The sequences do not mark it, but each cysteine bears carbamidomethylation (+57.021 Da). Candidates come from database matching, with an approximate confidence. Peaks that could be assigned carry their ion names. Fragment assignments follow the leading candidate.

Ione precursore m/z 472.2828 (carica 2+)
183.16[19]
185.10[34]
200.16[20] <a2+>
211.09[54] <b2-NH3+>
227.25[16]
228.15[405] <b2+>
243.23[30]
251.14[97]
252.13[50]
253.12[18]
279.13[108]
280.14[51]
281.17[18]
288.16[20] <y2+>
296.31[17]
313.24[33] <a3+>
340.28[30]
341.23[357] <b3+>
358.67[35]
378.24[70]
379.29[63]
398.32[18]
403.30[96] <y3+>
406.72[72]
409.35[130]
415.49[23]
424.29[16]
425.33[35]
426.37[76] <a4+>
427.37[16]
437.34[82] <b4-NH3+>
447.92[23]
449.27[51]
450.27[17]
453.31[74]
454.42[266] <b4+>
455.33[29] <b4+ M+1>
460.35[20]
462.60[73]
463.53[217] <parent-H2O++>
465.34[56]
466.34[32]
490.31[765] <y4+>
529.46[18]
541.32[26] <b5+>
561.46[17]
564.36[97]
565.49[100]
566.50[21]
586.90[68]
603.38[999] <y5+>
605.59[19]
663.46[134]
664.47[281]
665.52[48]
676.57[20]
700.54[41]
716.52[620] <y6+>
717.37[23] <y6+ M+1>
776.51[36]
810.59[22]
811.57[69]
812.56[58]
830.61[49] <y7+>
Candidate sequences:
1. LNIISDRL, confident
Mods: none | Chemical formula: C41H74N12O13 | Monoisotopic mass: 942.5498 Da | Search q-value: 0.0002 | From protein: Alkylhydroperoxidase AhpD family protein (NWMN_2371, A0A0H3KIR5) | Location: 133-140 | Species: Staphylococcus aureus | Measured neutral mass: 942.551 Da

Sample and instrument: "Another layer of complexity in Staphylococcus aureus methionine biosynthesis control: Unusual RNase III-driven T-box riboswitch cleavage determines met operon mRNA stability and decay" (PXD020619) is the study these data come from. The sample comes from Staphylococcus aureus subsp. aureus str. Newman. Enzyme used for proteolysis: trypsin. Fragmented using CID. Fragment masses are of low resolution, good to about 0.5 m/z.